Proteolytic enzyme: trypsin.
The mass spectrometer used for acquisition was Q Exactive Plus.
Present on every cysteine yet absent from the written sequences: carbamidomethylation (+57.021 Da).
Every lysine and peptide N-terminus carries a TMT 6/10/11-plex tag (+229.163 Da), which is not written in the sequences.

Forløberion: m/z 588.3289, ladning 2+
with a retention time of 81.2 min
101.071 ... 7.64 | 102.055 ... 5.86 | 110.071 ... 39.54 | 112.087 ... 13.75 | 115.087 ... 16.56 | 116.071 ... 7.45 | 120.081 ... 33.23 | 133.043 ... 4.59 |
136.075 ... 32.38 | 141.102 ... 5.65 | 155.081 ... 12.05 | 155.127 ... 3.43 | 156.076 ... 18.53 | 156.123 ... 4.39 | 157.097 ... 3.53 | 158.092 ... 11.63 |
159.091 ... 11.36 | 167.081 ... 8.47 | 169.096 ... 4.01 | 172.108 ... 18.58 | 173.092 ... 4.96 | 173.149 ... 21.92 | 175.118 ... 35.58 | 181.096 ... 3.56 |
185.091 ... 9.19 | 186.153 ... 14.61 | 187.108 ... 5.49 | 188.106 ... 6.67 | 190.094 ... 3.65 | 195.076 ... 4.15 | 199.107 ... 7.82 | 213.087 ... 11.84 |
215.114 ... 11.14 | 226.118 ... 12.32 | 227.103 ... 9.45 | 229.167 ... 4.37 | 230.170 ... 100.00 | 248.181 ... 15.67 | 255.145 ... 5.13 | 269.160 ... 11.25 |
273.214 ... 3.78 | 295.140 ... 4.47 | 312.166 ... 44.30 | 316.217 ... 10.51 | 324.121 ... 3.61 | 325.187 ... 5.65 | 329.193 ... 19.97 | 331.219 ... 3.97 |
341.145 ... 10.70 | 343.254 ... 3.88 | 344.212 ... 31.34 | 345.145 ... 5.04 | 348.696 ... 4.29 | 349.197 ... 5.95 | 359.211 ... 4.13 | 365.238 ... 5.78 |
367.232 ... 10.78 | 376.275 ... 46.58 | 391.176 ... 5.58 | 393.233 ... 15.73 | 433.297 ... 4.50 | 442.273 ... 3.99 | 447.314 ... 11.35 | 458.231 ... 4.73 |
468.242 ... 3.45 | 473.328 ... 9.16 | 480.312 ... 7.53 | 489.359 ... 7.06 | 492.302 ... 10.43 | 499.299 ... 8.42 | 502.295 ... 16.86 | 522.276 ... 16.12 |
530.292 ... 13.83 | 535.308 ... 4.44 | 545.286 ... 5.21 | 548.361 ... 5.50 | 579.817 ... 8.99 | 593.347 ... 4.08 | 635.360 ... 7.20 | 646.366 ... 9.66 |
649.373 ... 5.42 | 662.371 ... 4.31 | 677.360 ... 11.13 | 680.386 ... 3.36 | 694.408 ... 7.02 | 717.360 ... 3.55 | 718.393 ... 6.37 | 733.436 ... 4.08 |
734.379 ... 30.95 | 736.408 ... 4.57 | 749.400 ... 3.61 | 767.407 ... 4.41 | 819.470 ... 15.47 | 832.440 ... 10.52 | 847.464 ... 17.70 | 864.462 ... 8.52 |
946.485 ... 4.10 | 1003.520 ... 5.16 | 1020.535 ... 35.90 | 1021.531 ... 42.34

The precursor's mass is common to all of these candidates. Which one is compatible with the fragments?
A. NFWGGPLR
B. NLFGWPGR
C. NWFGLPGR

NWFGLPGR, option C. How many b and y ions match? 7 for A, 5 for B and 11 for C.

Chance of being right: 99%
Identified fragments:
* 230.170 = cleaved tag
* 312.166 = y3-NH3
* 175.118 = y1
* 120.081 = Imm-F
* 344.212 = b1
* 734.379 = b4
* 329.193 = y3
* 847.464 = b5
* 502.295 = a2
* 819.470 = a5
* 530.292 = b2
* 112.087 = Imm-R-NH3
* 158.092 = y1-NH3
* 159.091 = Imm-W
* 215.114 = y2-NH3
* 677.360 = b3
* 832.440 = y7
* 316.217 = a1
* 646.366 = y6
* 579.817 = precursor-NH3^2
* 499.299 = y5
* 325.187 = internal-GLPG
* 391.176 = internal-WFG
* 442.273 = y4
* 717.360 = b4-NH3